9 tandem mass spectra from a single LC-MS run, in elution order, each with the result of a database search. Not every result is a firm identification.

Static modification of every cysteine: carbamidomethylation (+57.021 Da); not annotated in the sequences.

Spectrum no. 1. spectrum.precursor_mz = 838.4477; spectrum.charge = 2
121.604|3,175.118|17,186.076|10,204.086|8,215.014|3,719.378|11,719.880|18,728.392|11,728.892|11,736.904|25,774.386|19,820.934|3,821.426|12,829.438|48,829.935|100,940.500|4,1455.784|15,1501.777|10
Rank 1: no reliable match

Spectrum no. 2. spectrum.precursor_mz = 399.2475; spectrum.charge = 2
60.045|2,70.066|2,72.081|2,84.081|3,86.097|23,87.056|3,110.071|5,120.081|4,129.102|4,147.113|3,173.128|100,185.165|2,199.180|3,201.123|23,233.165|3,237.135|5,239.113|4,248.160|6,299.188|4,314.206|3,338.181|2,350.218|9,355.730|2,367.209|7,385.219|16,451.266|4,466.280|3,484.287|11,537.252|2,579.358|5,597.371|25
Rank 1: SLLVHTK (probable)
PTMs: none; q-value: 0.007; Species: Nasonia vitripennis; Residues whose order the peaks leave open: none
Peak assignments: 60.045 -> a1; 72.081 -> immonium V; 84.081 -> immonium K-NH3; 86.097 -> immonium L/I; 110.071 -> immonium H; 129.102 -> y1-H2O; 147.113 -> y1; 173.128 -> a2; 201.123 -> b2; 237.135 -> int. VH; 239.113 -> int. HT; 248.160 -> y2; 299.188 -> y5 2+; 314.206 -> b3; 338.181 -> int. VHT; 350.218 -> int. LVH; 355.730 -> y6 2+; 367.209 -> y3-H2O; 385.219 -> y3; 451.266 -> int. LVHT; 466.280 -> y4-H2O; 484.287 -> y4; 579.358 -> y5-H2O; 597.371 -> y5

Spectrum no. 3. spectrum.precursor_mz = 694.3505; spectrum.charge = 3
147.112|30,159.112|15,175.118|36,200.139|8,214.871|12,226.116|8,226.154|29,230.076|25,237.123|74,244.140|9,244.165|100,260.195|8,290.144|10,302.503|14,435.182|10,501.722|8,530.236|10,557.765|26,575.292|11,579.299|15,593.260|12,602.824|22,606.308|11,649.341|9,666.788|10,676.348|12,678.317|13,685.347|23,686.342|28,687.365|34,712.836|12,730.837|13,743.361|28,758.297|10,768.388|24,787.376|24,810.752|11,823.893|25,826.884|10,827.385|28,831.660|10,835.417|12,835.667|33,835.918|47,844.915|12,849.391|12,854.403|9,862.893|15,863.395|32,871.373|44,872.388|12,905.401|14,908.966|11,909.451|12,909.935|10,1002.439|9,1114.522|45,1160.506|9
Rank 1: TYKGFNKQPYCEAHIPK (favoured)
Peak assignments: 147.112 -> y1; 226.154 -> y2-H2O; 237.123 -> a2; 244.165 -> y2; 557.765 -> y9 2+; 579.299 -> b5-H2O; 606.308 -> y15 3+; 835.918 -> y14-H2O 2+; 844.915 -> y14 2+; 854.403 -> y7; 862.893 -> b14 2+; 908.966 -> y15 2+; 1114.522 -> y9

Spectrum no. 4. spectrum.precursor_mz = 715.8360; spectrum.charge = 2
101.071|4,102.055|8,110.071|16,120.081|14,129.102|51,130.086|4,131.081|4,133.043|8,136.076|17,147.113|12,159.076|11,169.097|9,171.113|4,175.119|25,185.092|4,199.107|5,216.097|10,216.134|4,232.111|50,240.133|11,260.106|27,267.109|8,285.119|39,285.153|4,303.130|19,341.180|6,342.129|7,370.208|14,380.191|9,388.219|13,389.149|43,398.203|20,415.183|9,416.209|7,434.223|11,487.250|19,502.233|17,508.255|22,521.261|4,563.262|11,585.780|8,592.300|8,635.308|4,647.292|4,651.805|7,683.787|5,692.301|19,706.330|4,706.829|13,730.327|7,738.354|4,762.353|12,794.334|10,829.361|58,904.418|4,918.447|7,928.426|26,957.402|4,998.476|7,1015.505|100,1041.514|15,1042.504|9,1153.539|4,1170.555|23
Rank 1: unassigned

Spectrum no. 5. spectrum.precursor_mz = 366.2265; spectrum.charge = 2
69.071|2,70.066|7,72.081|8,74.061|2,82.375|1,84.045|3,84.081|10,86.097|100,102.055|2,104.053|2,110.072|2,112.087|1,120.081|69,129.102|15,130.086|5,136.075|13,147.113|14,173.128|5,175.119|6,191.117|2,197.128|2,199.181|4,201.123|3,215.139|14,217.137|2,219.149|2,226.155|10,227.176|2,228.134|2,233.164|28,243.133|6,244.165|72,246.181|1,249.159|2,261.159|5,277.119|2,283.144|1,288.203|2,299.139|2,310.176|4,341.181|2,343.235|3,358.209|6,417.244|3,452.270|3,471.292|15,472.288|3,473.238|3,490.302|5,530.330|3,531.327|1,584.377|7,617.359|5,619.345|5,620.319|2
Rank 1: no confident match

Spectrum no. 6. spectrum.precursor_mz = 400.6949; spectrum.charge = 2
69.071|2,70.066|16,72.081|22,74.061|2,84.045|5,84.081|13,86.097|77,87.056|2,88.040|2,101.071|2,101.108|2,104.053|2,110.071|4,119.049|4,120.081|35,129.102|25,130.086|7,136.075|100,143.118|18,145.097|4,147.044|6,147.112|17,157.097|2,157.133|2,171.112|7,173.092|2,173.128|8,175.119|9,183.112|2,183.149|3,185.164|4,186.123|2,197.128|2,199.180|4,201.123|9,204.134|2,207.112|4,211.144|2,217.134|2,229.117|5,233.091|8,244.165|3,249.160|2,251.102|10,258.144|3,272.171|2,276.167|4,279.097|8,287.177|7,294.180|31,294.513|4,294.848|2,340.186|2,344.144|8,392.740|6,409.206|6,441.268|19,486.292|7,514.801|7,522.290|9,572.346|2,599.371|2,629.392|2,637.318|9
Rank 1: no reliable match

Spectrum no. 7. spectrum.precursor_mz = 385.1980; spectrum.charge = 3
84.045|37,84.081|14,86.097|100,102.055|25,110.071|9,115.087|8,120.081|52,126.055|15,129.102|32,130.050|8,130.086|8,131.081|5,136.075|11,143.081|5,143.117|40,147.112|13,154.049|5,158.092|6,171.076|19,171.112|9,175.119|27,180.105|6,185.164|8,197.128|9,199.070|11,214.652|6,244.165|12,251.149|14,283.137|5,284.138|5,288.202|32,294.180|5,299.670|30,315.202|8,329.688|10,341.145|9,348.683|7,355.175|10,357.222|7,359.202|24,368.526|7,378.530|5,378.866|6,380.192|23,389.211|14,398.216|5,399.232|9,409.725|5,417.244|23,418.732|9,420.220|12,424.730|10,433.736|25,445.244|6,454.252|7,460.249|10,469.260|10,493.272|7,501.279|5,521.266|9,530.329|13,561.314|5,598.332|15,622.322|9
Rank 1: unidentified

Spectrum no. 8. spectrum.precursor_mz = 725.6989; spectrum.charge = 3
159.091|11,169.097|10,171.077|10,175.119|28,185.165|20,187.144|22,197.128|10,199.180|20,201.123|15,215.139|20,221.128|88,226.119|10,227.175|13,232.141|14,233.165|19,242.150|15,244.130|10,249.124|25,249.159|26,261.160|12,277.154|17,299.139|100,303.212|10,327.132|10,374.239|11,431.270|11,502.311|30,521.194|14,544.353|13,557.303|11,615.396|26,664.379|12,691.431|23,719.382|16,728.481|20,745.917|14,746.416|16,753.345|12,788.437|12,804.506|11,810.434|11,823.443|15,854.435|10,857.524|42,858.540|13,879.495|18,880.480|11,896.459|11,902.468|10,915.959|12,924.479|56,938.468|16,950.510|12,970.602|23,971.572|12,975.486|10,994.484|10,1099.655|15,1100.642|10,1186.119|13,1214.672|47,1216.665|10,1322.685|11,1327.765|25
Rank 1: no peptide assigned
Seems to contain ions of: YYGGNEYIDEIELLAQKR, charge 3, m/z 725.36; its peaks: 175.119 -> y1; 303.212 -> y2; 327.132 -> b2; 431.270 -> y3; 502.311 -> y4; 615.396 -> y5; 728.481 -> y6; 857.524 -> y7; 970.602 -> y8; 1214.672 -> y10; 1327.765 -> y11

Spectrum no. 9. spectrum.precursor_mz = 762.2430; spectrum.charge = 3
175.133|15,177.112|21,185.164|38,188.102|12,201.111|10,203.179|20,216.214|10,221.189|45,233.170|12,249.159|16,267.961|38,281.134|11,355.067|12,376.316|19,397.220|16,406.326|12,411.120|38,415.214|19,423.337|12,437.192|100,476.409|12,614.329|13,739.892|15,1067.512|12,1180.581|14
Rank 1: none found

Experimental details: Biological source: Nasonia vitripennis. The protein sample was treated with trypsin for digestion. Which instrument? Q Exactive HF.